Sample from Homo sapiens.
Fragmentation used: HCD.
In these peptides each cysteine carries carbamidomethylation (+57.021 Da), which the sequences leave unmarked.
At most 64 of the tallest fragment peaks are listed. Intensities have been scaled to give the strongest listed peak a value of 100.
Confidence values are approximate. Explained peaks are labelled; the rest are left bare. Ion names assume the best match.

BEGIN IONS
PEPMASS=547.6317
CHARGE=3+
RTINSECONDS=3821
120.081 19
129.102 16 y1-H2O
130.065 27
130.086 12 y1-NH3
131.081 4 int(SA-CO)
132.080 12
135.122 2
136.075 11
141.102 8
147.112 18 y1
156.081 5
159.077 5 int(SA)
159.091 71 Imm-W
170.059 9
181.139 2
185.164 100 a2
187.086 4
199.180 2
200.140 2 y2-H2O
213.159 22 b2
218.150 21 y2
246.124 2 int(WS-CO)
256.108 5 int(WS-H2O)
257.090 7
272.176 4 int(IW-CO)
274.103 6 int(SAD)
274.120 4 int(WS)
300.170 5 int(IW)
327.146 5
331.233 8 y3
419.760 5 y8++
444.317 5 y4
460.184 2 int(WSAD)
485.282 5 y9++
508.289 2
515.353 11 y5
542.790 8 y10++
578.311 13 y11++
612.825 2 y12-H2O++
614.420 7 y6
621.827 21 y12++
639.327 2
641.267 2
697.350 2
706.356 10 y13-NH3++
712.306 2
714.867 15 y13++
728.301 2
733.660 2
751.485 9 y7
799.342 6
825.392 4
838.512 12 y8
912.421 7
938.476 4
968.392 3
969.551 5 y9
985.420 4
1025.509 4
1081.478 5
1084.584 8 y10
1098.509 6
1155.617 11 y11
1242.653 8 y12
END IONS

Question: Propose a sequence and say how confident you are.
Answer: VIWSADMSHVALLAK - 0.99

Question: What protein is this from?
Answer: Coatomer subunit alpha (COPA, P53621), residues 494 to 508.

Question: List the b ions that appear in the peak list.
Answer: b2.